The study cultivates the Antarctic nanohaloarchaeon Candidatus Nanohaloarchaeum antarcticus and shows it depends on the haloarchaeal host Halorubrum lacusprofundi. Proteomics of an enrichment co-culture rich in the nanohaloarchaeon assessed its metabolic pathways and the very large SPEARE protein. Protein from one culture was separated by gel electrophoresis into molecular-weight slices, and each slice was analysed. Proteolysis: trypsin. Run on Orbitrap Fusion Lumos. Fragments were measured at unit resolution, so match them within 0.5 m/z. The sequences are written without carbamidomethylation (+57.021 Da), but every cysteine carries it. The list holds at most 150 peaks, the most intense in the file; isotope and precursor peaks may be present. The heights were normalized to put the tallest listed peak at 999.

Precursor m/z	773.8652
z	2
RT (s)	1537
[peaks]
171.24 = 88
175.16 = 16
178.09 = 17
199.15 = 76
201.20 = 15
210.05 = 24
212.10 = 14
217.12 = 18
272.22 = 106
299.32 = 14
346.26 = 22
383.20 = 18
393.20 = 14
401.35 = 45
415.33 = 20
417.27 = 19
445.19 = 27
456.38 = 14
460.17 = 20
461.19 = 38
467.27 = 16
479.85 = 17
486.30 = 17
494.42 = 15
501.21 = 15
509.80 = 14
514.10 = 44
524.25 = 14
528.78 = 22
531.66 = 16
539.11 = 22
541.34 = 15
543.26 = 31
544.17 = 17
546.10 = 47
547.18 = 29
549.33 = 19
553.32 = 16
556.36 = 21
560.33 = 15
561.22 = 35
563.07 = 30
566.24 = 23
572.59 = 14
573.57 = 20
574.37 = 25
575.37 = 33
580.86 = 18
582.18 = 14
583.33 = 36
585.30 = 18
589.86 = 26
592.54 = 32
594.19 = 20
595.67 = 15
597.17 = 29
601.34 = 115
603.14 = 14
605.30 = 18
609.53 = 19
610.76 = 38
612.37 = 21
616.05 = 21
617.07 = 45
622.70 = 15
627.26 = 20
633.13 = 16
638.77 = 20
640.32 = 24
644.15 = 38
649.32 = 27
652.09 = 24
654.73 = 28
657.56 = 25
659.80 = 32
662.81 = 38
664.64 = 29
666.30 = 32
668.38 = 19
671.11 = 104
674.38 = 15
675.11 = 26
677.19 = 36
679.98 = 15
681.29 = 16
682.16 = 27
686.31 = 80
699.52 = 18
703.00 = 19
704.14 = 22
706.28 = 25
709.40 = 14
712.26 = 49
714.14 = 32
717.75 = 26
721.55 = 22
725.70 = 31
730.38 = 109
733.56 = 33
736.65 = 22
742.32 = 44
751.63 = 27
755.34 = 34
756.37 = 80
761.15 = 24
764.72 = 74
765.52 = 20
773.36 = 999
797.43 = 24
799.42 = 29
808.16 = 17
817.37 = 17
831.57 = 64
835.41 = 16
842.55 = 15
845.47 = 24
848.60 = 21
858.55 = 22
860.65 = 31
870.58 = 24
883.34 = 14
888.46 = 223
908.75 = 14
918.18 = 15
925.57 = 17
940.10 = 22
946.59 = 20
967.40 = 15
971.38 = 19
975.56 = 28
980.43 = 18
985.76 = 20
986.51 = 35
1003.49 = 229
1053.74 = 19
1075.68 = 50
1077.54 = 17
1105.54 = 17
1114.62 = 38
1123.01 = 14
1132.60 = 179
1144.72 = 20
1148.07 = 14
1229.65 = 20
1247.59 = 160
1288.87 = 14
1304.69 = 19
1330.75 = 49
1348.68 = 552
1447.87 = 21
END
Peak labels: 175.16 y1 +R; 401.35 y3 +EP; 601.34 y5 +SI; 730.38 y6 +E; 831.57 y7 +T; 888.46 y8 +G; 1003.49 y9 +D; 1132.60 y10 +E; 1247.59 y11 +D; 1348.68 y12 +T; 199.15 b2 +VV; 415.33 b4 +TD; 817.37 b8; 383.20 y3-H2O; 583.33 y5-H2O; 986.51 y9-NH3; 799.42 b8-H2O; 171.24 a2; 272.22 y2 or a3; 764.72 p-H2O++
Sequences that fit:
  VVTDEDGTESIEPR, firm, 99%
Chemical formula: C63H103N17O28; Calculated mass: 1545.7158 Da; Error: +0.0 ppm; Matched intensity: 34%; Order not shown by the fragments: S10-I11, E12-P13